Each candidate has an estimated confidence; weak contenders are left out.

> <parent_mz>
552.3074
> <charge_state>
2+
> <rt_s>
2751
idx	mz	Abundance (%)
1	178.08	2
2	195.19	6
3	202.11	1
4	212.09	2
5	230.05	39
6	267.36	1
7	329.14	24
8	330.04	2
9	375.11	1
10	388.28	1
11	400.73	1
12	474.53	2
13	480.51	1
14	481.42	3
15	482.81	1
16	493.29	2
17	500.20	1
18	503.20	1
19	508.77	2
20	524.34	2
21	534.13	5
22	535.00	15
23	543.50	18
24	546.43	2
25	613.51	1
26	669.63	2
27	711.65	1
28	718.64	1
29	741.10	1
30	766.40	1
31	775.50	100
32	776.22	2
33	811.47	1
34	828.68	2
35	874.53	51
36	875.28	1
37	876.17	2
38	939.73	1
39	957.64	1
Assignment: TQVPW(kyn)LVEK [85%]
Modifications: oxidation to kynurenine on W5 | Molecular formula: C51H82N12O15 | Mass error: -1.8 ppm | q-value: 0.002 | Neutral mass: 1102.600 Da
Explained peaks: 775.50 is y6+; 874.53 is y7+; 230.05 is b2+; 329.14 is b3+; 543.50 is precursor-H2O++

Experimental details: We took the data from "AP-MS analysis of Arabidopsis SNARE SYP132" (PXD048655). Derived from Arabidopsis thaliana. Sample conditions: material: plasma membrane fraction, GFP-trap co-immunoprecipitate. Proteins were cut into peptides with trypsin. The peptide ions were fragmented by CID; the mass spectrometer was LTQ Orbitrap Elite. Fragment masses are of low resolution, good to about 0.5 m/z.